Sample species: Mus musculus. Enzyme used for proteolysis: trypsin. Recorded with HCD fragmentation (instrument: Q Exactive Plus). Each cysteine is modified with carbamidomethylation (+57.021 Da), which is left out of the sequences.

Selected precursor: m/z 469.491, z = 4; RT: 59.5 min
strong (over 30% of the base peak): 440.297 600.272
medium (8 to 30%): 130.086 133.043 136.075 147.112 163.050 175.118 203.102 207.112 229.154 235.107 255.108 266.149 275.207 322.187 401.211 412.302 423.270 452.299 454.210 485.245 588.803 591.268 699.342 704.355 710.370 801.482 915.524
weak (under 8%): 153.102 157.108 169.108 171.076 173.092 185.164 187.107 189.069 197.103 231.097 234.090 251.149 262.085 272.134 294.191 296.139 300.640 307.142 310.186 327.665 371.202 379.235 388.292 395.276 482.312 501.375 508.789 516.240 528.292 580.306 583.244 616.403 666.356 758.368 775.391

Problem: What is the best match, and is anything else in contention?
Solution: DRVNDVCTNGQDLIKK
Confidence in the match: very strong, 99%
Other contenders: none found

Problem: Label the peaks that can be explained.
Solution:
130.086,y1-NH3
133.043,imm C(cam)
147.112,y1
255.108,b2-NH3
272.134,b2
275.207,y2
300.640,b5^2
371.202,b3
388.292,y3
485.245,b4
501.375,y4
508.789,y9^2
583.244,b5-NH3
588.803,y10^2
600.272,b5
616.403,y5
699.342,b6
801.482,y7
915.524,y8

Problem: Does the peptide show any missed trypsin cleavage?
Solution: Missed cleavage count: 2; located after R2 and K15.

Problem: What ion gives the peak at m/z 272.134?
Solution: The peak at m/z 272.134 comes from b2, that is, the first 2 residues (DR), charge 1+.

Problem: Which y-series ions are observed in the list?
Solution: y1, y2, y3, y4, y5, y7, y8, y9 and y10.